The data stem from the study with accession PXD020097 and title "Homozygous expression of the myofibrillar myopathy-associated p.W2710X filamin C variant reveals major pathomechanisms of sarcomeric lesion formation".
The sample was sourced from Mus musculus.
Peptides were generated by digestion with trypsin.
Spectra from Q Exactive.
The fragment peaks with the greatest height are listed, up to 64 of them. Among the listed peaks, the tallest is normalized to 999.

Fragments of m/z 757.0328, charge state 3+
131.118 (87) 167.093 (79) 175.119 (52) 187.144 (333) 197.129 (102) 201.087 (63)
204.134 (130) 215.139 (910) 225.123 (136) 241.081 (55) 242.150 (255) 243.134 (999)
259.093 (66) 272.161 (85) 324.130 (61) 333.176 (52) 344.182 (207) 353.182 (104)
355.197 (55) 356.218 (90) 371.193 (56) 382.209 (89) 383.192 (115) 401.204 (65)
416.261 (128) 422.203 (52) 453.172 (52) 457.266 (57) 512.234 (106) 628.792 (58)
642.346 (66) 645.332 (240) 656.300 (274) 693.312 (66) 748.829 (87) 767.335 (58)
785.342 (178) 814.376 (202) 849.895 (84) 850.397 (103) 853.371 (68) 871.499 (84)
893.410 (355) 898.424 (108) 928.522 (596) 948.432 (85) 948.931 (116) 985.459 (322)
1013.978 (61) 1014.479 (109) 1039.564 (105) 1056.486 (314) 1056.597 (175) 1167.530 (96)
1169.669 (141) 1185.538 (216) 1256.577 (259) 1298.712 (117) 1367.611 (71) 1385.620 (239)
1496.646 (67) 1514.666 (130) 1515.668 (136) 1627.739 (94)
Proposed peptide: LELQSALEEAEASLEH[Carbamidomethyl]EEGK (fair) / LELQSALEEAEASLEHE[Carbamidomethyl]EGK (speculative)
The site of the modification is ambiguous.
Neutral mass: 2268.077 Da
Explained peaks, taking the likeliest candidate: 243.134: b2 | 215.139: a2 | 893.410: y16²⁺ | 985.459: y8 | 656.300: y5 | 1256.577: y11 | 242.150: internal-LQ | 1385.620: y12 | 1185.538: y10 | 814.376: y14²⁺ | 785.342: y6 | 1515.668: y13 13C | 225.123: b2-H2O | 1514.666: y13 | 204.134: y2 | 948.931: y17-NH3²⁺ | 1014.479: y18²⁺ 13C | 898.424: y7 | 353.182: internal-ELQ-H2O | 850.397: y15²⁺ 13C | 1167.530: y10-H2O | 1627.739: y14 | 356.218: b3 | 748.829: y13-H2O²⁺ | 272.161: internal-SAL | 948.432: y17-H2O²⁺ | 849.895: y15²⁺ | 167.093: y3²⁺ | 1367.611: y12-H2O | 1496.646: y13-H2O | 642.346: b6 | 259.093: internal-EE | 693.312: y12²⁺ | 401.204: internal-SALE | 201.087: internal-EA | 1013.978: y18²⁺ | 324.130: internal-EH[Carbamidomethyl] | 628.792: y11²⁺ | 767.335: y6-H2O | 371.193: internal-ELQ | 241.081: internal-EE-H2O | 333.176: y3 | 453.172: internal-EH[Carbamidomethyl]E